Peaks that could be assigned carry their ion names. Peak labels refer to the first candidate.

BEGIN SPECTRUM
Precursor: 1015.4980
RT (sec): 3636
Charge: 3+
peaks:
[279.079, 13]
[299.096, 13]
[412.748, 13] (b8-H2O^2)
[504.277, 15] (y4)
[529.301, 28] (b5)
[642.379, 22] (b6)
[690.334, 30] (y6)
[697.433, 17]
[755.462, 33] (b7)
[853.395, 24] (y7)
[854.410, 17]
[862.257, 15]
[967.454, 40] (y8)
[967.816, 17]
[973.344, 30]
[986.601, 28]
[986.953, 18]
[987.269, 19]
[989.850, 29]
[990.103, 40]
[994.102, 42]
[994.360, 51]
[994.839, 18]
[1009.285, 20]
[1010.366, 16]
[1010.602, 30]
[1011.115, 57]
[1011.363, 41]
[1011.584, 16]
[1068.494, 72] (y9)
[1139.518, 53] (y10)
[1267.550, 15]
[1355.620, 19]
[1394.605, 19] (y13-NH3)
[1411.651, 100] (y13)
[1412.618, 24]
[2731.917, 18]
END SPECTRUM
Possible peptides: {"LSKAEILSNWNMFVGSQATNYGEDLTR": 0.90}
PTMs: none
Molecular formula: C133H206N36O44S
Matched intensity: 42%
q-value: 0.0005
Protein match: Reticulocalbin-3 (Rcn3, Q8BH97)
Taxon: Mus musculus
Measured neutral mass: 3043.472 Da

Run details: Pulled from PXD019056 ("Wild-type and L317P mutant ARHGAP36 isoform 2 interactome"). Derived from Mus musculus. Sample conditions: strain: NIH-3T3; material: fibroblast cells; treatment: retroviral transduction of ARHGAP36-LAP; time: 24 hours after transduction; medium: DMEM with 10% calf serum; extract: LAP tandem affinity purification (anti-GFP and S-protein beads), on-bead digest. Digestion: trypsin.